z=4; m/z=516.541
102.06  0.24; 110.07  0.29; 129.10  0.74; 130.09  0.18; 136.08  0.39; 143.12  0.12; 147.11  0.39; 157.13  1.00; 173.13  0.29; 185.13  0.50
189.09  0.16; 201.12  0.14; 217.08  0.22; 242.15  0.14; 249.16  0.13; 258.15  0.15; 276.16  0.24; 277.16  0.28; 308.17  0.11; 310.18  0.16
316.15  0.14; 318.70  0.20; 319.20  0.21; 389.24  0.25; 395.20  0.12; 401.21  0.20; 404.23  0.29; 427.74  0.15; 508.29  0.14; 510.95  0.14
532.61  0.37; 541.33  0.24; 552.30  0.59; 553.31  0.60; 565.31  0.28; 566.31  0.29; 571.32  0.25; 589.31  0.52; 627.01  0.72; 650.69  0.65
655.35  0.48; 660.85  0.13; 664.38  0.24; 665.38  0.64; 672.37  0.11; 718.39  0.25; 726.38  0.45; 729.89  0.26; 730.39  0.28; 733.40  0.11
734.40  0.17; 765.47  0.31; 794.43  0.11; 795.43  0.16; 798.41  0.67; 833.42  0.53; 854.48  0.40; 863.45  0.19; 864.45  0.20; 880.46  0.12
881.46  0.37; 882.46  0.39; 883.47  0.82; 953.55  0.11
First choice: LAIGIHDFDKVKAPFTYK
Estimated probability: 99%
Matched intensity: 51% | Bond coverage: 13 of 17 | Organism: Methanococcus maripaludis | Neutral mass: 2062.135 Da
Annotation: 157.13 (a2), 883.47 (y15(2+)), 129.10 (y1-18), 627.01 (y16(3+)), 798.41 (y13(2+)), 650.69 (y17(3+)), 589.31 (y15(3+)), 185.13 (b2), 655.35 (y5), 726.38 (y6), 854.48 (y7), 136.08 (imm. Y), 147.11 (y1), 532.61 (y13(3+)), 110.07 (imm. H), 730.39 (y12(2+)+i), 729.89 (y12(2+)), 541.33 (y9(2+)), 130.09 (y1-17), 310.18 (y2), 427.74 (y7(2+)), 242.15 (int AIG), 672.37 (y11(2+)), 953.55 (y8), 308.17 (int GIH)
Another precursor seems to contribute: SGLHLGVSEIYLEK [z=3] - 258.15 (b3), 276.16 (y2), 389.24 (y3), 395.20 (b4), 508.29 (b5), 552.30 (y4), 565.31 (b6), 664.38 (b7), 665.38 (y5), 794.43 (y6), 880.46 (b9), 881.46 (y7)

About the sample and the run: The study's record names Nitratidesulfovibrio vulgaris str. Hildenborough and Methanococcus maripaludis S2. Conditions of this sample: treatment: monoculture; material: whole cells; medium: CCMA medium, anaerobic, 37 °C; time: stationary phase. enzyme=trypsin. Spectra were recorded on Orbitrap Exploris 480 using HCD fragmentation.